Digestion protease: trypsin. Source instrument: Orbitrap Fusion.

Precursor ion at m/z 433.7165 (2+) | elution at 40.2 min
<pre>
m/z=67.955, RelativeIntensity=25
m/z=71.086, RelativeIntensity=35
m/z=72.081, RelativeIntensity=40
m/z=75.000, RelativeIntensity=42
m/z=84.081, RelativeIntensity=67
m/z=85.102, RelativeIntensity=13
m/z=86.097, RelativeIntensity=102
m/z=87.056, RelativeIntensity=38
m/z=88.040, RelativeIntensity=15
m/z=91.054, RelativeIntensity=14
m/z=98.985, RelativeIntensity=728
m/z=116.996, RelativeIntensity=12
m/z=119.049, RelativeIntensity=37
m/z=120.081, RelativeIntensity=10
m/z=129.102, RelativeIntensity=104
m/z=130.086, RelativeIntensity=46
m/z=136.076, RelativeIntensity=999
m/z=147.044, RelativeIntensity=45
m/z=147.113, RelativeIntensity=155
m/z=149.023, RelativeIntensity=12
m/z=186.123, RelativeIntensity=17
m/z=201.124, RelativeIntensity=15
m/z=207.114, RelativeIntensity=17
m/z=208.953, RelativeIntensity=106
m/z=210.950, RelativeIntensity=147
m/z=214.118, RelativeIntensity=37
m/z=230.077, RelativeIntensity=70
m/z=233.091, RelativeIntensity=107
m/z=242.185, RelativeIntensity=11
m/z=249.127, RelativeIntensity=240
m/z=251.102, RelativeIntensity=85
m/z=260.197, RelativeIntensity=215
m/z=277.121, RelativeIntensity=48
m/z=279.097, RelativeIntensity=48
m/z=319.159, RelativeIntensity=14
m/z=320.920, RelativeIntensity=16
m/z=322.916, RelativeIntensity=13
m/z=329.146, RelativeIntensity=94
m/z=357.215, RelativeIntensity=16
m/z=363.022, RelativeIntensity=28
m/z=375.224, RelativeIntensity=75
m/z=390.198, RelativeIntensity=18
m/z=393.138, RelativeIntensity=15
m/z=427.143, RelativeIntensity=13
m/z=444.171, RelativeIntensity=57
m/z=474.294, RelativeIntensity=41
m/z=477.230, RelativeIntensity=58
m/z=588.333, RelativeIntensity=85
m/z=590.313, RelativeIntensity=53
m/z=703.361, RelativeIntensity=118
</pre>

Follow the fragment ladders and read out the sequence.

Taking the precursor at m/z 433.7165 with its charge of 2+, we get a neutral mass of 865.418 Da.

y ladder (C-terminus first), start = water + proton (19.018):
y1 147.113: +128.095 = K
y2 260.197: +113.084 = L/I
y3 375.224: +115.027 = D
y4 474.294: +99.070 = V
y5 588.333: +114.039 = N
y6 703.361: +115.028 = D
MH+ - last y ion: 163.06 = Y

b ladder, starting at 1.007 for a proton, read from the N-terminus:
b2 279.097: +278.090 = maybe D + Y, or F + M, or M + M(+15.99); order not shown
b3 393.138: +114.041 = N

The spectrum matches YDNVDLK, whose calculated mass is 865.418 Da. Caveat: nothing in these steps tells L from I.

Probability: 99%
Fragment ions:
147.113  y1
260.197  y2
375.224  y3
474.294  y4
588.333  y5
703.361  y6
279.097  b2
393.138  b3
129.102  y1-H2O
130.086  y1-NH3
242.185  y2-H2O
357.215  y3-H2O
251.102  a2
186.123  internal-NV-CO
214.118  internal-NV
230.077  internal-DN
329.146  internal-DNV
444.171  internal-DNVD
72.081  immonium V
84.081  immonium K-NH3
86.097  immonium L/I
87.056  immonium N
88.040  immonium D
136.076  immonium Y